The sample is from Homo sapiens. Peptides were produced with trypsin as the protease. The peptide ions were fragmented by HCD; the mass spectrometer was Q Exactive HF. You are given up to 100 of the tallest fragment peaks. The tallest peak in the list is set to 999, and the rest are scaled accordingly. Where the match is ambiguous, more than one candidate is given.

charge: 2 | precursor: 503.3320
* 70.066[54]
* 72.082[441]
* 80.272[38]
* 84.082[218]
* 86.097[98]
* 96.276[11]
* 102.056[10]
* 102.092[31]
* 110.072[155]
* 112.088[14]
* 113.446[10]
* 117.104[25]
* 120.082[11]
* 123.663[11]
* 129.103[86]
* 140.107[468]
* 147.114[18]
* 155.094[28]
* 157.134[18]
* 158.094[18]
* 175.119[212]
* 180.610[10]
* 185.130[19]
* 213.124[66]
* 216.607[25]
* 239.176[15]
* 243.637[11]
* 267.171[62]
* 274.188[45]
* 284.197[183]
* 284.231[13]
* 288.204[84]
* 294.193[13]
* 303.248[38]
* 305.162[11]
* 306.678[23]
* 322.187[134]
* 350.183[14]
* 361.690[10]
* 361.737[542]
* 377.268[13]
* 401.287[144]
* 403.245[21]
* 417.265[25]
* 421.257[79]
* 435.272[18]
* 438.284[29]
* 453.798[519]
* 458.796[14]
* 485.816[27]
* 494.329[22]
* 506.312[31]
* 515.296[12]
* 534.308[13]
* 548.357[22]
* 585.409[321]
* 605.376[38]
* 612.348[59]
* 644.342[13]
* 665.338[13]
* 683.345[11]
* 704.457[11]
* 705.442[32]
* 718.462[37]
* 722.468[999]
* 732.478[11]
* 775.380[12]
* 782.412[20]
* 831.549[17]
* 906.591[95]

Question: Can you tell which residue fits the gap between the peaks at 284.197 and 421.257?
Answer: The gap amounts to 137.060; the matching residue is histidine (H) at residue mass 137.059.

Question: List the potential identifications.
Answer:
1. VK[Propionyl]HK[Propionyl]LLR, 0.90

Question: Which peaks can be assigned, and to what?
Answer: 72.082 -> immonium V, 86.097 -> immonium L/I, 110.072 -> immonium H, 112.088 -> immonium R-17, 158.094 -> y1-17, 175.119 -> y1, 267.171 -> b2-17, 284.197 -> b2, 288.204 -> y2, 294.193 -> internal K[Propionyl]H-28, 322.187 -> internal K[Propionyl]H, 361.737 -> y5^2+, 401.287 -> y3, 403.245 -> b3-18, 421.257 -> b3, 435.272 -> internal HK[Propionyl]L, 453.798 -> y6^2+, 494.329 -> precursor-18^2+, 506.312 -> internal K[Propionyl]HK[Propionyl], 548.357 -> internal HK[Propionyl]LL, 585.409 -> y4, 605.376 -> b4, 705.442 -> y5-17, 718.462 -> b5, 722.468 -> y5, 831.549 -> b6, 906.591 -> y6

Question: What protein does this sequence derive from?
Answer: Succinate--CoA ligase [ADP/GDP-forming] subunit alpha, mitochondrial (SUCLG1, P53597), residues 155 to 161.

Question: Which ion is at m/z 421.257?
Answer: mz=421.257; ion=b3; description=the first 3 residues (VKH), charge 1+

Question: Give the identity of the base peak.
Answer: Ion: y5. m/z: 722.468. Corresponds to the last 5 residues (HKLLR), charge 1+.